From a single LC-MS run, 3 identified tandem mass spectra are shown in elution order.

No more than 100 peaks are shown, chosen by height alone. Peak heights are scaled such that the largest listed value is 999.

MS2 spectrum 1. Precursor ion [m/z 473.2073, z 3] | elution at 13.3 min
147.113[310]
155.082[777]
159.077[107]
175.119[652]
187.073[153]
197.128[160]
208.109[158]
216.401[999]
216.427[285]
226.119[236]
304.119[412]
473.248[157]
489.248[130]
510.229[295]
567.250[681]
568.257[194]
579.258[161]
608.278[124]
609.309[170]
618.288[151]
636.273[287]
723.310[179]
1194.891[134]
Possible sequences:
1) SRDYGGSQGGYDR	confident, 99%
Explained intensity: 37% | Protein's organism: Bos taurus
Interpreted peaks:
ion	m/z
y1+ +R	175.119
y4+ +GYD	510.229
y5+ +G	567.250
b5+	579.258
b6+ +G	636.273
b7+ +S	723.310
a6+	608.278
y5+ iso1	568.257

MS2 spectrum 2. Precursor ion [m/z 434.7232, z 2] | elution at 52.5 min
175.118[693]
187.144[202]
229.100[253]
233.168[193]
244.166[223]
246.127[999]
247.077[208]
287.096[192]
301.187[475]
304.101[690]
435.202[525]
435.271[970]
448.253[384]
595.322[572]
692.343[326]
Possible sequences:
1) C(+57.02)LFFGPK	confident, 99%
Explained intensity: 38% | Protein's organism: Bos taurus
Interpreted peaks:
ion	m/z
y2+ +PK	244.166
y3+ +G	301.187
y4+ +F	448.253
y5+ +F	595.322
a2+	246.127

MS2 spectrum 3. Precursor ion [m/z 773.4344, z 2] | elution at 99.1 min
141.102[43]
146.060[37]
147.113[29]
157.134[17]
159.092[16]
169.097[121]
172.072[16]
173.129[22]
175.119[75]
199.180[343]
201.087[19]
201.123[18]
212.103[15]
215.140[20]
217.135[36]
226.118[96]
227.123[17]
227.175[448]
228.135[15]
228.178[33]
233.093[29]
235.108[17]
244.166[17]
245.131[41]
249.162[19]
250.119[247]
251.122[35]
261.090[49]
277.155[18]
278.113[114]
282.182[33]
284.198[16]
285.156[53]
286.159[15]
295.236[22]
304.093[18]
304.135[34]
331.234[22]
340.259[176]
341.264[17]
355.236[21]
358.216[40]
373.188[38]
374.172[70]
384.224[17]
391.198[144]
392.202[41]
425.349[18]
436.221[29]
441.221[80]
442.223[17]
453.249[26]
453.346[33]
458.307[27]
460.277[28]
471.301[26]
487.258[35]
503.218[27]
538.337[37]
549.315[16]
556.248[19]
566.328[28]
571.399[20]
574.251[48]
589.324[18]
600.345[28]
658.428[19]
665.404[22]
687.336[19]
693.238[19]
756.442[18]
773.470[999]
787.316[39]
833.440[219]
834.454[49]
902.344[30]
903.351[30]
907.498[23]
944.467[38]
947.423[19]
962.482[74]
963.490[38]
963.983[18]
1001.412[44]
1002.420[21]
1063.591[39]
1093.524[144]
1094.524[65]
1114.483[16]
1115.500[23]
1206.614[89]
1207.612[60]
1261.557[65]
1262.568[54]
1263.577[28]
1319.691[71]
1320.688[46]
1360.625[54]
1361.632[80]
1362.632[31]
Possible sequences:
1) LIILMEPFEEALK	confident, 99%
Explained intensity: 38% | Protein's organism: Bos taurus
Interpreted peaks:
ion	m/z
y1+ +K	147.113
y3+ +AL	331.234
y4+ +E	460.277
y5+ +E	589.324
y7+ +PF	833.440
y8+ +E	962.482
y9+ +M	1093.524
y10+ +L	1206.614
y11+ +I	1319.691
b2+ +LI	227.175
b3+ +I	340.259
b4+ +L	453.346
y8-H2O+	944.467
a2+	199.180
a4+	425.349
internal-ILM	358.216
internal-LME	374.172
internal-IILM	471.301
internal-ILME	487.258
internal-PFEEA	574.251
internal-PFEEAL	687.336
b2+ iso1	228.178
b3+ iso1	341.264
y8+ iso1	963.490
y9+ iso1	1094.524
y10+ iso1	1207.612
y11+ iso1	1320.688

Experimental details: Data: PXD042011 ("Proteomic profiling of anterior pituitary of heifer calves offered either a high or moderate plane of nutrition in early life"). Sample species: Bos taurus. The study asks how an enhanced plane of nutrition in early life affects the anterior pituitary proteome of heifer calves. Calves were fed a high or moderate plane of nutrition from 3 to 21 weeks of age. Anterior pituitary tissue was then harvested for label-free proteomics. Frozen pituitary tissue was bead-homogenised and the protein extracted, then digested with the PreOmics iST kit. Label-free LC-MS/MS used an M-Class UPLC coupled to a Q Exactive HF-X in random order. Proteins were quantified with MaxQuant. Conditions of this sample: material: anterior pituitary; time: 21 weeks of age. Proteins were subjected to digestion with trypsin. Spectra were acquired by HCD fragmentation.